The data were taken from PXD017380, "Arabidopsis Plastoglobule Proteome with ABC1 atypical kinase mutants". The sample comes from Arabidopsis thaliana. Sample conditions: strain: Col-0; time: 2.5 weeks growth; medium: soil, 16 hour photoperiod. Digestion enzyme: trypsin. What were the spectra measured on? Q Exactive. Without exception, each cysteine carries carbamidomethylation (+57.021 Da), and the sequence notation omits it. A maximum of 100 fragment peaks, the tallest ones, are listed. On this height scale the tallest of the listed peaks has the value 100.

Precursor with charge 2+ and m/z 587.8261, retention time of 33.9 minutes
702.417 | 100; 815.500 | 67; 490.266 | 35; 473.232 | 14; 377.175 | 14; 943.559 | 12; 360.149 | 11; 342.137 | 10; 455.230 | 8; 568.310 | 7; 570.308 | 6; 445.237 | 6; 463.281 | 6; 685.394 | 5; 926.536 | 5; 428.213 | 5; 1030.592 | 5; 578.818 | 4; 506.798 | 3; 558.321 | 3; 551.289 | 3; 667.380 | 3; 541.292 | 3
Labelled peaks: 377.18 is y3 | 490.27 is y4 | 702.42 is y6 | 815.50 is y7 | 943.56 is y8 | 1030.59 is y9 | 360.15 is b4 | 473.23 is b5 | 685.39 is b7 | 926.54 is y8-NH3 | 463.28 is y8-H2O^2+ | 506.80 is y9-H2O^2+ | 342.14 is b4-H2O | 455.23 is b5-H2O | 568.31 is b6-H2O | 667.38 is b7-H2O | 578.82 is precursor-H2O^2+
Proposed sequence: SGSQLLVLSDR
Estimated confidence: firm
Mods: none | Theoretical neutral mass: 1173.6354 Da | Precursor error: +2.0 ppm | Share of listed intensity explained: 92% | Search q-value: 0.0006 | Precursor neutral mass: 1173.638 Da